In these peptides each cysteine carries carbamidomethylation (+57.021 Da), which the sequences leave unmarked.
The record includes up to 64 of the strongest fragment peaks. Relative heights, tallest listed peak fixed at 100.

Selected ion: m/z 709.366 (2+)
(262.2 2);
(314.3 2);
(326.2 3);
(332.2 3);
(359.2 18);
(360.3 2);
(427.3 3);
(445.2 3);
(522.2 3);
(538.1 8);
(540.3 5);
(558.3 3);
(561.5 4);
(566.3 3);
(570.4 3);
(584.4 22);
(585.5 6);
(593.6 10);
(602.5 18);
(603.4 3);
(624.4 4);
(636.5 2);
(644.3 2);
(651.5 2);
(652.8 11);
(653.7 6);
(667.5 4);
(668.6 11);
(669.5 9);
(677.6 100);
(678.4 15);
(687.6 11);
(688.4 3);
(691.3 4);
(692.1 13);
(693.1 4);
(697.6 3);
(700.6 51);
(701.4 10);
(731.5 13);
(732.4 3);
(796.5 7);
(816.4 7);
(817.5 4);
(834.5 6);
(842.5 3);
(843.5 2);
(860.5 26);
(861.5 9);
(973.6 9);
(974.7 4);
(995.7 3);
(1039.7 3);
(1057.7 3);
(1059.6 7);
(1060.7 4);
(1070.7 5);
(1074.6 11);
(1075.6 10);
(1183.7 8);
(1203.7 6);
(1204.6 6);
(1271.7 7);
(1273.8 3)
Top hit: LTETLEM[Oxidation]PKPDK (prob. 99%)
Chemical formula: C61H104N14O22S
Share of listed intensity explained: 54%
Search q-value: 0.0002
Protein: FeS assembly protein SufD (sufD, A0A0H3KFA1)
Neutral mass: 1416.717 Da
Fragment assignments:
y2: 262.2
b3-18: 326.2
y3: 359.2
y3 13C: 360.3
b4-18: 427.3
b4: 445.2
y9^2: 538.1
b5-18: 540.3
b5: 558.3
y5: 584.4
y5 13C: 585.5
y10-18^2: 593.6
y10^2: 602.5
y11^2: 652.8
b6: 687.6
b6 13C: 688.4
precursor-18^2: 700.6
y6: 731.5
y6 13C: 732.4
b7-18: 816.4
b7-18 13C: 817.5
b7: 834.5
y7-18: 842.5
y7: 860.5
y7 13C: 861.5
y8: 973.6
y8 13C: 974.7
y9-17: 1057.7
b9: 1059.6
b9 13C: 1060.7
y9: 1074.6
y10: 1203.7
b11: 1271.7

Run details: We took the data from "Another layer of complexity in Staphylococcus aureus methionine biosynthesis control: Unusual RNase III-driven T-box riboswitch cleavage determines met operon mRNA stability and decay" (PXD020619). Species sampled: Staphylococcus aureus subsp. aureus str. Newman. Recorded for this sample: strain: Newman; material: cells; medium: chemically defined medium without methionine; treatment: methionine addition after methionine deprivation; dose: 10 mM methionine; time: 60 min after methionine addition; method: Orbitrap Elite, label-free. The sample was digested using trypsin. The method of fragmentation was CID. Fragment m/z values are accurate only to about 0.5.